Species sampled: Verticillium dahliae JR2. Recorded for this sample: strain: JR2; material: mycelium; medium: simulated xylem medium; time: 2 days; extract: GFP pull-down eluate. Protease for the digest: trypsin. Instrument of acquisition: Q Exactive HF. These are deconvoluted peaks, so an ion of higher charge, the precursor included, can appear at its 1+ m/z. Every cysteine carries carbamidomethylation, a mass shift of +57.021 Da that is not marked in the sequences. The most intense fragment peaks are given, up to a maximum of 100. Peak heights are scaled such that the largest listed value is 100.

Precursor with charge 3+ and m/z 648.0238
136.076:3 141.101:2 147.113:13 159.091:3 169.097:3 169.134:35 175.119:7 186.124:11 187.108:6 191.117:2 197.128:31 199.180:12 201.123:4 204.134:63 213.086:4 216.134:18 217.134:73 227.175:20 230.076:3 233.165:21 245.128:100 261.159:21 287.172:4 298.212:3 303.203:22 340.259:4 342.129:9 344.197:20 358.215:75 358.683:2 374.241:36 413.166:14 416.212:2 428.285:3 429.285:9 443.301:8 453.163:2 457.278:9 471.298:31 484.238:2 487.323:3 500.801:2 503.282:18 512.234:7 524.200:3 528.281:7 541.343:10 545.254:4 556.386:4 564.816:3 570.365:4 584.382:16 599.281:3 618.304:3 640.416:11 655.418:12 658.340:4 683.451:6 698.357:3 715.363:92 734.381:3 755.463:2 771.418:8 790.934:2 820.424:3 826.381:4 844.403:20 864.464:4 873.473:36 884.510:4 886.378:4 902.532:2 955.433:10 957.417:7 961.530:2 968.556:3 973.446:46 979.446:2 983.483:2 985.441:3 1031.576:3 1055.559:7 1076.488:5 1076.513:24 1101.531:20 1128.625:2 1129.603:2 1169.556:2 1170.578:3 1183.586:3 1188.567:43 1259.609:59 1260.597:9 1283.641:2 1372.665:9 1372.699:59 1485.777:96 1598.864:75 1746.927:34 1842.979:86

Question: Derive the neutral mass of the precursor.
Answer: Applying (m/z − 1.00728) × 3 yields 1941.050 Da.

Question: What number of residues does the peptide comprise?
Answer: 18 residues in total.

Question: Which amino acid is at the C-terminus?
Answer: Lysine, symbol K.

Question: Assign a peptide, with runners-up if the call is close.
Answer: VPFILLASKEEPDEAVGK
Confidence in the match: very high

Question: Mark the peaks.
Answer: y1 (147.113), y2 (204.134), y3 (303.203), y4 (374.241), y5 (503.282), y6 (618.304), y7 (715.363), y8 (844.403), y9 (973.446), y10 (1101.531), y11 (1188.567), y12 (1259.609), y13 (1372.699), y14 (1485.777), y15 (1598.864), y16++ (873.473), y17 (1842.979), b2 (197.128), b3 (344.197), b4 (457.278), b5 (570.365), b6 (683.451), b15++ (820.424), y2-H2O (186.124), y2-NH3 (187.108), y9-H2O (955.433), y14-H2O++ (734.381), y15-H2O++ (790.934), y16-H2O++ (864.464), a2 (169.134), a4 (429.285), internal IL-CO (199.180), internal PD (213.086), internal SK (216.134), internal PF-CO (217.134), internal IL (227.175), internal FI-CO (233.165), internal PF (245.128), internal FI (261.159), internal ASK (287.172), internal LLA (298.212), internal ILL (340.259), internal EPD (342.129), internal PFI (358.215), internal PDEA (413.166), internal ASKE (416.212), internal PFIL (471.298), internal KEEP (484.238), internal PDEAV (512.234), internal PFILL (584.382), internal PFILLA (655.418)

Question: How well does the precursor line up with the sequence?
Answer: Theory gives m/z 648.0226; the error is then +1.9 ppm.

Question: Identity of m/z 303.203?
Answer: The peak at m/z 303.203 is y3: the last 3 residues (VGK), charge 1+.